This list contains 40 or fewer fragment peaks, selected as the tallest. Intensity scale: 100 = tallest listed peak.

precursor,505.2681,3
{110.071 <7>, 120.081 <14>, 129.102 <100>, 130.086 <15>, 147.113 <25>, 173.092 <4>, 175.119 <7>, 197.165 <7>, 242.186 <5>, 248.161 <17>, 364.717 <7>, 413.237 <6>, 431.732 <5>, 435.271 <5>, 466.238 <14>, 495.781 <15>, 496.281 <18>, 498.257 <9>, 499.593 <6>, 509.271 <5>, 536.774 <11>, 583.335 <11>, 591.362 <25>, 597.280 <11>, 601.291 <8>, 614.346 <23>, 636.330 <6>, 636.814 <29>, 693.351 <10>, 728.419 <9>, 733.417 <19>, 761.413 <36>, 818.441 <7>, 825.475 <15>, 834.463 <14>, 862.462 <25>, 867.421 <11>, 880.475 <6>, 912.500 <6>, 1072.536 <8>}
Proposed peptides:
#1 KLAEGCSPHGVIFR (very strong)
Mods: none | Chemical formula: C67H108N20O18S | Theoretical neutral mass: 1512.7871 Da | Error: -3.1 ppm | Matched intensity: 31% | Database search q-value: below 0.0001 | Stretches of unproven order: G5-C6, G10-V11, I12-F13
Explained peaks: y12^2 at 636.814, y5 at 591.362, y7 at 825.475, F immonium at 120.081, y10^2 at 536.774, y13^2 at 693.351, y6 at 728.419, y11^2 at 601.291, y10 at 1072.536, H immonium at 110.071, y1 at 175.119, y6^2 at 364.717, y8 at 912.500, precursor-NH3^3 at 499.593, y7^2 at 413.237, b2 at 242.186, y3 at 435.271
Likely interfering peptide: RLMVGGFTK, 2+, precursor 504.79. Ions: y1 at 147.113, y2 at 248.161, y5 at 509.271, b6 at 614.346, b7 at 761.413, b8 at 862.462

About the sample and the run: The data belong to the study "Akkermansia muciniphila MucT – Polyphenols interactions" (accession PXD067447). This sample is of Akkermansia muciniphila ATCC BAA-835 origin. Conditions of this sample: strain: MucT (ATCC BAA-835); material: cells; medium: basal medium; treatment: vehicle control; time: 12 h. Protease used: trypsin. These are HCD spectra acquired on Orbitrap Exploris 480.